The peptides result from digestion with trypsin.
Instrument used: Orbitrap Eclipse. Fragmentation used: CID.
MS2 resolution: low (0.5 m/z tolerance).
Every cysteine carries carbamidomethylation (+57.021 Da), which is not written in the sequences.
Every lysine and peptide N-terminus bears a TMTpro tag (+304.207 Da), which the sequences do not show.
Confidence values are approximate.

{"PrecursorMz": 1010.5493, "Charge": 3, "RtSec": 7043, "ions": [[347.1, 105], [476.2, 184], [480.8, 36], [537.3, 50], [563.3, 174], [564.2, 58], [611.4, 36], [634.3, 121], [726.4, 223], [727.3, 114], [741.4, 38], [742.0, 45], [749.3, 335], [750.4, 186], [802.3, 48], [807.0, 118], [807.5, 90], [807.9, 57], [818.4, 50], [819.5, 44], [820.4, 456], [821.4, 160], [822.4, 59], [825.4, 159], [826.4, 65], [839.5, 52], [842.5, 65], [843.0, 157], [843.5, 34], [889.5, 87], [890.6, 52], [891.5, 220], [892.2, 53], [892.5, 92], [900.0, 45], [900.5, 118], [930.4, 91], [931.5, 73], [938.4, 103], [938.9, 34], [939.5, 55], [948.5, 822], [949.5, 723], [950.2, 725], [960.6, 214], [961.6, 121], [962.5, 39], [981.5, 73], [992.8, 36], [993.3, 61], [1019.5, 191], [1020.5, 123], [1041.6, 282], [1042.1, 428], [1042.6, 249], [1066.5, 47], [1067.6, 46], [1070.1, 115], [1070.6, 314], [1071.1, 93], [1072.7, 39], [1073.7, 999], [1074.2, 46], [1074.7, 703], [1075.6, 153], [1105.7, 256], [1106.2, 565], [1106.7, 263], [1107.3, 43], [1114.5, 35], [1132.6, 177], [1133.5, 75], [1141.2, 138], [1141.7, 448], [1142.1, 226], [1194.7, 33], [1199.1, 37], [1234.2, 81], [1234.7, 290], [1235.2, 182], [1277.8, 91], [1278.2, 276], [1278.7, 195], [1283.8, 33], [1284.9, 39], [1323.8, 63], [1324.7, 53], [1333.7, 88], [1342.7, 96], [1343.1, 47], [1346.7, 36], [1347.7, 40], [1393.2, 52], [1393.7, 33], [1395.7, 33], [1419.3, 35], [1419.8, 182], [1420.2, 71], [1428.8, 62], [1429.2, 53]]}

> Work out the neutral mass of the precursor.
In daltons, 3028.626, from (m/z − 1.00728) × 3.

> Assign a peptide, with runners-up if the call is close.
TIADLAALPLSELADVLAGAADASETAR
ID confidence: 0.99

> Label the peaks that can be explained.
347.1 is y3, 476.2 is y4, 563.3 is y5, 634.3 is y6, 749.3 is y7, 820.4 is y8, 891.5 is y9, 948.5 is y10, 1019.5 is y11, 1132.6 is y12, 1346.7 is y14, 1106.7 is y23++, 818.4 is b5, 889.5 is b6, 960.6 is b7, 1073.7 is b8, 1283.8 is b10, 842.5 is b14++, 1042.1 is b18++, 1070.6 is b19++, 1105.7 is b20++, 1141.2 is b21++, 1234.7 is b23++, 1277.8 is b24++, 1419.3 is b27-H2O++, 930.4 is y19++ or y10-H2O, 564.2 is y5 M+1, 750.4 is y7 M+1, 821.4 is y8 M+1, 890.6 is b6 M+1, 961.6 is b7 M+1, 1020.5 is y11 M+1, 1133.5 is y12 M+1

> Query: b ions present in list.
b5, b6, b7, b8, b10, b14, b18, b19, b20, b21, b23 and b24.

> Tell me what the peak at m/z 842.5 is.
m/z: 842.5 | Ion: b14++ | Description: the first 14 residues (TIADLAALPLSELA), charge 2+

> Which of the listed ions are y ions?
y3, y4, y5, y6, y7, y8, y9, y10, y11, y12, y14 and y23.

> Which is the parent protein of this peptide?
UvrABC system protein A (KY5_7435c, A0A291QLV9), residues 294 to 321.